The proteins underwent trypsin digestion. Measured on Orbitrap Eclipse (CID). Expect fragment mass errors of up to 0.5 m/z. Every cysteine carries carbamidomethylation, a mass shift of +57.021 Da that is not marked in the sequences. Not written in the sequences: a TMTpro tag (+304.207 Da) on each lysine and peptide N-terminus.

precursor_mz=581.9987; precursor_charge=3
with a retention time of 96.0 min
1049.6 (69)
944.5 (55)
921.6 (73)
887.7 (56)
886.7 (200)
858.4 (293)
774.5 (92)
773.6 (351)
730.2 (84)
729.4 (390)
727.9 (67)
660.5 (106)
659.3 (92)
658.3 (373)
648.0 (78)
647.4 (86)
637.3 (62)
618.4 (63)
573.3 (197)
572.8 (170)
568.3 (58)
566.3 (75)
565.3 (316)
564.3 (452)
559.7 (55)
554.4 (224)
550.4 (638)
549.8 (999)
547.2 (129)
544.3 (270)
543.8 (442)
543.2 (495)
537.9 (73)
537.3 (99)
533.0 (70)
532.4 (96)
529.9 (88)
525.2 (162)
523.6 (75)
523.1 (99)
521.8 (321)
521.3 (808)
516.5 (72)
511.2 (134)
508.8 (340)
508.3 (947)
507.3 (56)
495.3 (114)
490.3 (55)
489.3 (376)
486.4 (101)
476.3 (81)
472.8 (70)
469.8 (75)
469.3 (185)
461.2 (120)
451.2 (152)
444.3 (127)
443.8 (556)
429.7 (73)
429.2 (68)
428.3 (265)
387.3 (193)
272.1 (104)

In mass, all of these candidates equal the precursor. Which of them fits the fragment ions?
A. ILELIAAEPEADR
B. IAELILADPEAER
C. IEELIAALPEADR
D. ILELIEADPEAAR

Candidate D, ILELIEADPEAAR. Matching b and y ions: 8 for A, 4 for B, 2 for C and 10 for D.

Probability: 0.99
Marked peaks: 543.2 = y5+ | 272.1 = y5++ | 658.3 = y6+ | 729.4 = y7+ | 858.4 = y8+ | 429.7 = y8++ | 486.4 = y9++ | 660.5 = b3+ | 773.6 = b4+ | 387.3 = b4++ | 886.7 = b5+ | 508.3 = b6++ | 543.8 = b7++ | 428.3 = y4-H2O+ | 525.2 = y5-H2O+ | 659.3 = y6+ M+1 | 730.2 = y7+ M+1 | 774.5 = b4+ M+1 | 887.7 = b5+ M+1